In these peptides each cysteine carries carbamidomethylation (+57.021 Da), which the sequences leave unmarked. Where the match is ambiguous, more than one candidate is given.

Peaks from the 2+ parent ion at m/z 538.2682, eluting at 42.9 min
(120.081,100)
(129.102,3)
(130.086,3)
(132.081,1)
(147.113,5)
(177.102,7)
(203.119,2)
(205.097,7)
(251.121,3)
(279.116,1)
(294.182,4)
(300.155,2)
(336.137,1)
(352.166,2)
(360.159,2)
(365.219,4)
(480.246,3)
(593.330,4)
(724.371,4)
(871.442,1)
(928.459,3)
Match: FGFMLDAFK 99%
Modified residues: none; Chemical formula: C53H74N10O12S; Mass error: +0.9 ppm; Backbone bonds with an ion: 8 of 8; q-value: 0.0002; Measured neutral mass: 1074.522 Da
Ions assigned: 147.113 y1, 294.182 y2, 365.219 y3, 480.246 y4, 593.330 y5, 724.371 y6, 871.442 y7, 928.459 y8, 205.097 b2, 352.166 b3, 129.102 y1-H2O, 130.086 y1-NH3, 177.102 a2, 251.121 internal FM-CO, 279.116 internal FM, 300.155 internal LDA, 336.137 internal GFM, 360.159 internal MLD, 120.081 immonium F

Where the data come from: The proteins had been digested by trypsin. Instrument: Q Exactive HF (fragmentation by HCD).